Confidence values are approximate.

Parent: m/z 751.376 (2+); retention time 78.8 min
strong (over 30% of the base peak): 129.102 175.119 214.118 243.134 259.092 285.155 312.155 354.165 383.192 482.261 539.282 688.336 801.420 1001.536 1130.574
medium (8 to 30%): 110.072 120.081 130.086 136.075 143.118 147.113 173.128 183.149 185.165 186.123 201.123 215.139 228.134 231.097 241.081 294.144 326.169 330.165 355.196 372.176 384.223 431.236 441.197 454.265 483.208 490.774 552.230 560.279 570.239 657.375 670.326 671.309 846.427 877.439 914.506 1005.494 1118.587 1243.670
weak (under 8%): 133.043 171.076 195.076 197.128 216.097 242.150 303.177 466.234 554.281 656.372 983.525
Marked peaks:
  175.12 y1 +R
  303.18 y2 +Q
  431.24 y3 +Q
  560.28 y4 +E
  688.34 y5 +Q
  801.42 y6 +I
  914.51 y7 +L
  1001.54 y8 +S
  1130.57 y9 +E
  1243.67 y10 +L
  259.09 b2 +EE
  372.18 b3 +L
  670.33 y5-H2O
  671.31 y5-NH3
  983.53 y8-H2O
  241.08 b2-H2O
  354.17 b3-H2O
  483.21 b4-H2O
  570.24 b5-H2O
  231.10 a2
  173.13 internal-SL-CO
  201.12 internal-SL
  215.14 internal-EL-CO
  242.15 internal-IQ
  243.13 internal-EL
  312.16 internal-LES-H2O
  330.17 internal-LES
Candidates:
  EELESLIQEQQR, probability 99%
Formula: C62H104N18O25 | Theoretical neutral mass: 1500.7420 Da | Bonds covered: 10 of 11 | Observed mass: 1500.737 Da | Order not shown by the fragments: none

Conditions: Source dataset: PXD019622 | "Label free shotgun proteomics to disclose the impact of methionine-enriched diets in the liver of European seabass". The material is from Dicentrarchus labrax. Sample conditions: material: liver; time: 85 days of feeding. Peptides were generated by digestion with trypsin. The spectra were recorded on Q Exactive.